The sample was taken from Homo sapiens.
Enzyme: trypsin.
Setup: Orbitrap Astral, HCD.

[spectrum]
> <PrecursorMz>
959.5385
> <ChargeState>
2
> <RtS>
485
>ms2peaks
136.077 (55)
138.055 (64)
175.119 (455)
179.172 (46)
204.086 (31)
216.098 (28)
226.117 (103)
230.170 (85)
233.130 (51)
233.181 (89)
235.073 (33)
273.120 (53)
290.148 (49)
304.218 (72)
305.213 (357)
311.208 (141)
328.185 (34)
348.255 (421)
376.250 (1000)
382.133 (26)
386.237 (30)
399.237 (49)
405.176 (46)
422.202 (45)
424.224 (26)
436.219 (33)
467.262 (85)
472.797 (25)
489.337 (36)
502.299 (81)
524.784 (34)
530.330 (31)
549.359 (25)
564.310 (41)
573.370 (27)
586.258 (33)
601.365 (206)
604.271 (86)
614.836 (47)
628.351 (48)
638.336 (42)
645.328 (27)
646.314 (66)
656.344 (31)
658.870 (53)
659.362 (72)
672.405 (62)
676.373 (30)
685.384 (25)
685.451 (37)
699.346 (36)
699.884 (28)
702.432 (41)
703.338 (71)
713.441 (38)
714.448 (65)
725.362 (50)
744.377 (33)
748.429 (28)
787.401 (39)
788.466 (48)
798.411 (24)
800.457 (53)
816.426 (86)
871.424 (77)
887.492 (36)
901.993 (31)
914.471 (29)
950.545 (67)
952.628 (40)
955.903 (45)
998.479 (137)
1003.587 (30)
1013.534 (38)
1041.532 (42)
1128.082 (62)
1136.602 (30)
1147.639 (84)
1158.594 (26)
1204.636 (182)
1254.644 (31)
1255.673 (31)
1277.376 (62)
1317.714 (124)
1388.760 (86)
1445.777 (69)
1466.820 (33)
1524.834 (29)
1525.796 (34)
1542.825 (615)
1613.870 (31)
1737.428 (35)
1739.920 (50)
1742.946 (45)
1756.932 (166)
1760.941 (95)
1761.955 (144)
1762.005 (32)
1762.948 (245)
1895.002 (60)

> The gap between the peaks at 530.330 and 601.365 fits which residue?
Delta = 71.035; match: alanine (A) (residue mass 71.037).

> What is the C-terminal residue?
Arginine, written R.

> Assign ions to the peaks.
  175.119 y1 +R
  290.148 y2 +D
  502.299 y4 +LV
  672.405 y6 +AV
  800.457 y7 +Q
  887.492 y8 +S
  1204.636 y11 +GPY
  659.362 y12^2 +I
  1388.760 y13 +A
  1445.777 y14 +G
  1542.825 y15 +P
  376.250 b1 +[TMTpro]-A
  530.330 b3 +PG
  601.365 b4 +A
  714.448 b5 +I
  1317.714 b11
  273.120 y2-17
  1524.834 y15-18
  1525.796 y15-17
  348.255 a1
  573.370 a4
  950.545 p-18^2
  216.098 SQ internal
  226.117 PGA internal
  328.185 LVD internal
  405.176 GPYS internal
  136.077 imm(Y)
  305.213 intact tag

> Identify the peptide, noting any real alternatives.
[TMTpro]-APGAIGPYSQAVLVDR
How sure: confident

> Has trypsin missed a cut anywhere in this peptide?
None present.

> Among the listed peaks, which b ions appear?
b1, b3, b4, b5 and b11.

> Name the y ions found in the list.
y1, y2, y4, y6, y7, y8, y11, y12, y13, y14 and y15.

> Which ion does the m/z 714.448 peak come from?
That peak, m/z 714.448, is b5: the first 5 residues (APGAI), charge 1+.